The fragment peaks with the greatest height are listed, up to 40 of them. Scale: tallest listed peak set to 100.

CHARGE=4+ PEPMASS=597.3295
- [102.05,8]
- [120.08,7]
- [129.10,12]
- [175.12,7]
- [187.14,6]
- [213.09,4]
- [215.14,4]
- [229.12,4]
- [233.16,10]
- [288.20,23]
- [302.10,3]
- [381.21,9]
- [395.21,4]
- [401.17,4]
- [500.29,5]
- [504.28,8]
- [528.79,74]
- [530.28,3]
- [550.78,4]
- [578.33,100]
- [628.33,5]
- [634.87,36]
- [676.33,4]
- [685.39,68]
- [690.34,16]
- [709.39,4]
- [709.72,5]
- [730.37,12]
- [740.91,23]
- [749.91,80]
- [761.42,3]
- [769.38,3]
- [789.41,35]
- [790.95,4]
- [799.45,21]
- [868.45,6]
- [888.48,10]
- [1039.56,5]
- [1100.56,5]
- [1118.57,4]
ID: LFKDGEVVETLVGLRPESELR, secure, 99%
Elemental formula: C106H176N28O34; Calculated monoisotopic mass: 2385.2904 Da; Mass error: -0.6 ppm; Share of listed intensity explained: 91%; Bonds covered: 12 of 20; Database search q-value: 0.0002; From protein: Thioredoxin (trxA, A0A4P9C9U5); Location: 78-98; Protein's organism: Eubacterium maltosivorans; Residues whose order the peaks leave open: L1-F2, K3-D4, G5-E6, G13-R15, P16-E19
Matched peaks: 578.33 y10^2, 749.91 y13^2, 528.79 y9^2, 685.39 y12^2, 634.87 y11^2, 789.41 b7, 288.20 y2, 740.91 y13-18^2, 799.45 y14^2, 690.34 b6, 730.37 y6, 888.48 b8, 233.16 a2, 102.05 imm. E, 504.28 b4, 175.12 y1, 120.08 imm. F, 187.14 internal TL-28, 1100.56 b10-18, 1039.56 y9-17, 401.17 internal DGEV, 229.12 internal EV, 709.39 y19^3, 395.21 b7^2, 215.14 internal TL, 550.78 b10-18^2, 1118.57 b10, 302.10 internal DGE, 761.42 a7

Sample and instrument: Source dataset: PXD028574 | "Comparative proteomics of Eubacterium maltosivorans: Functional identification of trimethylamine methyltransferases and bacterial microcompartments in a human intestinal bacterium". Origin (species): Eubacterium maltosivorans. Sample details: material: cells; medium: basal medium with 2.5 g/L peptone and 2.5 g/L yeast extract; time: late exponential phase. The sample was digested using trypsin. Fragmentation: HCD; instrument: Orbitrap Exploris 480.